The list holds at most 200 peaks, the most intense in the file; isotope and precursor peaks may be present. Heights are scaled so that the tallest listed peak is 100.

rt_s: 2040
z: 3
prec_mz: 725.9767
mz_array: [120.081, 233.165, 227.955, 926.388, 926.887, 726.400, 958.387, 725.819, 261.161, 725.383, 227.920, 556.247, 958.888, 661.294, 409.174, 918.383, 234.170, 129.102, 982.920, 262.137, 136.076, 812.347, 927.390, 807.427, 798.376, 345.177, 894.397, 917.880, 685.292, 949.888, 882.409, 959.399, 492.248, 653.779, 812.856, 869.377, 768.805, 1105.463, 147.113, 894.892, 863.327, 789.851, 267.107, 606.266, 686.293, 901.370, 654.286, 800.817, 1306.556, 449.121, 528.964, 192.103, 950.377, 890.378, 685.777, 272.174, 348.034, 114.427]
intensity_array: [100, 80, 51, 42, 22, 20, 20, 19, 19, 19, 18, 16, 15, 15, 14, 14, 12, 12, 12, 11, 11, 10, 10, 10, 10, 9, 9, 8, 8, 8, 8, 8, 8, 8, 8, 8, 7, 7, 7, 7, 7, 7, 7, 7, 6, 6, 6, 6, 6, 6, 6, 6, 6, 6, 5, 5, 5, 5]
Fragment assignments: 120.081 [imm(F)], 129.102 [y1-18], 147.113 [y1], 233.165 [a2], 234.170 [a2 iso1], 261.161 [b2], 262.137 [y2], 267.107 [int EH], 345.177 [y3-64], 409.174 [y3], 492.248 [y4-64], 556.247 [y4], 653.779 [y10-64^2], 654.286 [y10-64^2 iso1], 685.292 [y5], 685.777 [y10^2], 686.293 [y5 iso1], 798.376 [y6], 800.817 [y12^2], 901.370 [y14^2], 926.388 [b8-17], 927.390 [b8-17 iso1], 949.888 [y15-17^2], 958.387 [y15^2], 958.888 [y15^2 iso1], 1306.556 [y10-64]
Candidate: FLNNSTEHQC(+57.02)M(+15.99)LEFM(+15.99)DK
How sure: 99%
Modified residues: carbamidomethylation on C10, oxidation on M11 and oxidation on M15
Chemical formula: C91H138N24O32S3
Matched intensity: 56%
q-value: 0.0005
Source protein: Histamine N-methyltransferase (Hnmt, A0AAX6RA49)
Protein positions: 34-50
Order not shown by the fragments: F1-L2, N4-S5, T6-E7, H8-M11

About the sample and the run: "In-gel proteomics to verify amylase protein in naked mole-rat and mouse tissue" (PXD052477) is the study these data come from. Species in the dataset: Mus musculus and Heterocephalus glaber. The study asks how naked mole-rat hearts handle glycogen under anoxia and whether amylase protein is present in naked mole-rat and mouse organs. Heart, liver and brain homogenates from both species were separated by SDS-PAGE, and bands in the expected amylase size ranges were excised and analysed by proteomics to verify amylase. The sample: extract: in-gel tryptic digest. Digested with trypsin. Acquisition details: instrument Orbitrap Exploris 480, fragmentation HCD.